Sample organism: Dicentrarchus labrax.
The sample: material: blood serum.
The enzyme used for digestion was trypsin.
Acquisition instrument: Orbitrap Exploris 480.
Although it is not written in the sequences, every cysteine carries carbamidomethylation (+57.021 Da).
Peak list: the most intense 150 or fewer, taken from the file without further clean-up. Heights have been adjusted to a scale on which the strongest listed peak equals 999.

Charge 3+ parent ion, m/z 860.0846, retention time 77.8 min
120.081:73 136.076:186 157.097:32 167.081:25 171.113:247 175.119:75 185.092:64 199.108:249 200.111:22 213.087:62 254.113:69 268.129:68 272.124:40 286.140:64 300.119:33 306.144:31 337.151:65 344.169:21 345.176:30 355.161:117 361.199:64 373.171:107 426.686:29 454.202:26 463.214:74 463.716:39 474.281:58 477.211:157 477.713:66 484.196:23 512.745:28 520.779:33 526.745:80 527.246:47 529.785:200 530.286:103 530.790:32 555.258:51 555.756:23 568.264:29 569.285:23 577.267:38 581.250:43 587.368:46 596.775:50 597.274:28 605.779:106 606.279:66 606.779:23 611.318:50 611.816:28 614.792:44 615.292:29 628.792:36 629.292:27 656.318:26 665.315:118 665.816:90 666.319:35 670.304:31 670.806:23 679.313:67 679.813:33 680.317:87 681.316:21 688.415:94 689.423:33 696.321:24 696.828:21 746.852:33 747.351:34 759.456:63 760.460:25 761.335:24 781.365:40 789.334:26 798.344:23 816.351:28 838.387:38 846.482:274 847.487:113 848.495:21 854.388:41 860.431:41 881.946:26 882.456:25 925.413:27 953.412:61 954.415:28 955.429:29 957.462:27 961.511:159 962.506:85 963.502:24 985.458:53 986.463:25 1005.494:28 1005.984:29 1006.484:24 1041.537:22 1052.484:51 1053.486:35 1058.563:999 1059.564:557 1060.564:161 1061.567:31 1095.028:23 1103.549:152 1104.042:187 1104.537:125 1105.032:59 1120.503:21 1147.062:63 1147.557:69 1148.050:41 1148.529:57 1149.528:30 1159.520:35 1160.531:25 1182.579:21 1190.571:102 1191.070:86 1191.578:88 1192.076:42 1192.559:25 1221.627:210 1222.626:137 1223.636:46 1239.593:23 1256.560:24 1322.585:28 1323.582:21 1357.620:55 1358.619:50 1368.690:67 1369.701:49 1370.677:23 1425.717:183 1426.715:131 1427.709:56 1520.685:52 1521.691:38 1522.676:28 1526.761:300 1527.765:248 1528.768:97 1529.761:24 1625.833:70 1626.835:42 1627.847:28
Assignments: F immonium at 120.08 | Y immonium at 136.08 | internal PS-CO at 157.10 | internal PS-H2O at 167.08 | a2 at 171.11 | y1 at 175.12 | internal PS at 185.09 | b2 at 199.11 | b2 13C at 200.11 | internal PD at 213.09 | internal PSS-H2O at 254.11 | b3-H2O at 268.13 | internal PSS at 272.12 | b3 at 286.14 | internal PDS at 300.12 | internal TGF at 306.14 | y2-NH3 at 344.17 | a4 at 345.18 | b4-H2O at 355.16 | y2 at 361.20 | b4 at 373.17 | y3 at 474.28 | b9^2+ at 477.21 | b9^2+ 13C at 477.71 | internal VSCH at 484.20 | y9-H2O^2+ at 520.78 | b10^2+ at 526.75 | b10^2+ 13C at 527.25 | y9^2+ at 529.79 | y9^2+ 13C at 530.29 | y9^2+ 13C2 at 530.79 | b11-H2O^2+ at 568.26 | b11^2+ at 577.27 | internal PVSCH at 581.25 | y4 at 587.37 | b12-H2O^2+ at 596.78 | b12-H2O^2+ 13C at 597.27 | b12^2+ at 605.78 | b12^2+ 13C at 606.28 | b12^2+ 13C2 at 606.78 | y10^2+ at 611.32 | y10^2+ 13C at 611.82 | b7 at 656.32 | b13-H2O^2+ at 670.30 | b13-H2O^2+ 13C at 670.81 | b13^2+ at 679.31 | b13^2+ 13C at 679.81 | internal PVSCHV at 680.32 | internal PVSCHV 13C at 681.32 | y5 at 688.42 | y5 13C at 689.42 | y6 at 759.46 | y6 13C at 760.46 | b8-H2O at 798.34 | b8 at 816.35 | y7 at 846.48 | y7 13C at 847.49 | y7 13C2 at 848.50 | y15^2+ at 881.95 | a9 at 925.41 | b9 at 953.41 | b9 13C at 954.42 | y8 at 961.51 | y8 13C at 962.51 | y8 13C2 at 963.50 | y9-NH3 at 1041.54 | b10 at 1052.48 | b10 13C at 1053.49 | y9 at 1058.56 | y9 13C at 1059.56 | y9 13C2 at 1060.56 | y9 13C3 at 1061.57 | y19-NH3^2+ at 1095.03 | y19^2+ at 1103.55 | y19^2+ 13C at 1104.04 | y19^2+ 13C2 at 1104.54 | y19^2+ 13C3 at 1105.03 | y20^2+ at 1147.06 | y20^2+ 13C at 1147.56 | y20^2+ 13C2 at 1148.05 | y21^2+ at 1190.57 | y21^2+ 13C at 1191.07 | y21^2+ 13C2 at 1191.58 | y21^2+ 13C3 at 1192.08 | y10 at 1221.63 | y10 13C at 1222.63 | y10 13C2 at 1223.64 | b13 at 1357.62 | b13 13C at 1358.62 | y11 at 1368.69 | y11 13C at 1369.70 | y12 at 1425.72 | y12 13C at 1426.72 | y12 13C2 at 1427.71 | b14 at 1520.69 | b14 13C at 1521.69 | y13 at 1526.76 | y13 13C at 1527.77 | y13 13C2 at 1528.77 | y13 13C3 at 1529.76 | y14 at 1625.83 | y14 13C at 1626.84 | y14 13C2 at 1627.85
Interpretation: TPSSPVSCHVTGFYPDSATLIWR, probability 99%
Elemental formula: C116H172N30O35S
Calculated mass: 2577.2322 Da
Error: -0.1 ppm
Intensity explained: 85%
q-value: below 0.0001
Neutral mass: 2577.232 Da